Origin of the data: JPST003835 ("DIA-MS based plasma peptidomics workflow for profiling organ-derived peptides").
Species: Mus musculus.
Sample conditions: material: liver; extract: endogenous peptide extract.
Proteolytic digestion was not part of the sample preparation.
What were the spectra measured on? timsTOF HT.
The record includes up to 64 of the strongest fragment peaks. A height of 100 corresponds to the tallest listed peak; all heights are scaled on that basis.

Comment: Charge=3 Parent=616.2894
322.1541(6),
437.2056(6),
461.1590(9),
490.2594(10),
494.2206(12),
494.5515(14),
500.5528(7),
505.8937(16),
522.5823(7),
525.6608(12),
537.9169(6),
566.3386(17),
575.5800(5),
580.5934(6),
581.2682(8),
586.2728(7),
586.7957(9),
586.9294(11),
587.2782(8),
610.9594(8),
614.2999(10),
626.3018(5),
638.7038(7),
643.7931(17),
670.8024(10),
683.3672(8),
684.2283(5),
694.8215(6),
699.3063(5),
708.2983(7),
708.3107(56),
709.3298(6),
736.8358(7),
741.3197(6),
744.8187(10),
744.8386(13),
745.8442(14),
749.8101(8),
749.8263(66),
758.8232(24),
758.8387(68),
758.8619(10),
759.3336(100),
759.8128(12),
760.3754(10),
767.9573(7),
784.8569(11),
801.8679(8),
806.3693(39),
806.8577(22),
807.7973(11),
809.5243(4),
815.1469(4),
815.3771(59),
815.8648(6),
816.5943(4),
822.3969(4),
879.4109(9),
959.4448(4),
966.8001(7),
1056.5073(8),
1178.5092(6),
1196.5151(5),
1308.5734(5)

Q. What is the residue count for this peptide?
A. 17 residues long.

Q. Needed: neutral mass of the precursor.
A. 1845.846 Da, i.e. (m/z − 1.00728) × 3.

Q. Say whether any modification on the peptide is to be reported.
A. No modifications to list.

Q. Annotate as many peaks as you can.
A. y15++ 806.8577 | b3+ +PHS 322.1541 | b10+ 1056.5073 | b11++ +D 586.2728 | b12++ +D 643.7931 | b13++ +E 708.3107 | b14++ +T 758.8387 | b15++ +I 815.3771 | b16++ +Q 879.4109 | b7-H2O+ 683.3672 | b13-H2O++ 699.3063 | b14-H2O++ 749.8263 | b15-H2O++ 806.3693 | b14++ isotope 759.3336

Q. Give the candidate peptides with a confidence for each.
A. PHSPPKGPEEDDETIQA, probability 99%

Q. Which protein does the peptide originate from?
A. Evolutionarily conserved signaling intermediate in Toll pathway, mitochondrial (Ecsit, Q9QZH6), residues 412 to 428.

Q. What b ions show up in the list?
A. b3, b10, b11, b12, b13, b14, b15 and b16.